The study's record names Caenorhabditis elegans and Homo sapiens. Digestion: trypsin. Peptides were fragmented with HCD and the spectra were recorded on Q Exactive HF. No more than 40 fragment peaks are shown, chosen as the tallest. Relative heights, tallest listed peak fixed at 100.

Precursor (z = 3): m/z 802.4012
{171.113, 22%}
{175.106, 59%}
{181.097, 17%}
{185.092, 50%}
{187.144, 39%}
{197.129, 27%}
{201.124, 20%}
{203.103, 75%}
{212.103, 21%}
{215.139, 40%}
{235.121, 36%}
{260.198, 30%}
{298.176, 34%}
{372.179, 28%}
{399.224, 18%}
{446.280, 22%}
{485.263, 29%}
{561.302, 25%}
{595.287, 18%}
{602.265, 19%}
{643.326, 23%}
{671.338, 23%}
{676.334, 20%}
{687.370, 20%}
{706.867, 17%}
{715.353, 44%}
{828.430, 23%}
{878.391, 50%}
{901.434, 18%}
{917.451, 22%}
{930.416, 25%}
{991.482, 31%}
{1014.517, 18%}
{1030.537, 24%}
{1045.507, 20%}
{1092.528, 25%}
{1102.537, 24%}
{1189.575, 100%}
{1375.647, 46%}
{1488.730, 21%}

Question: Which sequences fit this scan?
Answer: {"TTITEPHHIWPTLSDDDWIK": 0.99}

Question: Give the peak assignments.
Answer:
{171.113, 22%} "unassigned"
{175.106, 59%} "a2+"
{181.097, 17%} "unassigned"
{185.092, 50%} "b2-H2O+"
{187.144, 39%} "internal TI-CO"
{197.129, 27%} "internal TI-H2O"
{201.124, 20%} "internal LS"
{203.103, 75%} "b2+"
{212.103, 21%} "unassigned"
{215.139, 40%} "internal TI"
{235.121, 36%} "internal PH"
{260.198, 30%} "y2+"
{298.176, 34%} "b3-H2O+"
{372.179, 28%} "internal PHH"
{399.224, 18%} "b4-H2O+"
{446.280, 22%} "y3+"
{485.263, 29%} "internal PHHI"
{561.302, 25%} "y4+"
{595.287, 18%} "y10++"
{602.265, 19%} "unassigned"
{643.326, 23%} "b6+"
{671.338, 23%} "internal PHHIW"
{676.334, 20%} "y5+"
{687.370, 20%} "unassigned"
{706.867, 17%} "unassigned"
{715.353, 44%} "unassigned"
{828.430, 23%} "unassigned"
{878.391, 50%} "y7+"
{901.434, 18%} "unassigned"
{917.451, 22%} "b8+"
{930.416, 25%} "unassigned"
{991.482, 31%} "y8+"
{1014.517, 18%} "unassigned"
{1030.537, 24%} "b9+"
{1045.507, 20%} "y17++"
{1092.528, 25%} "y9+"
{1102.537, 24%} "unassigned"
{1189.575, 100%} "y10+"
{1375.647, 46%} "y11+"
{1488.730, 21%} "y12+"

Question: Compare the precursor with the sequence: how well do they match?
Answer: By calculation the m/z is 802.3973, which means an error of +4.9 ppm.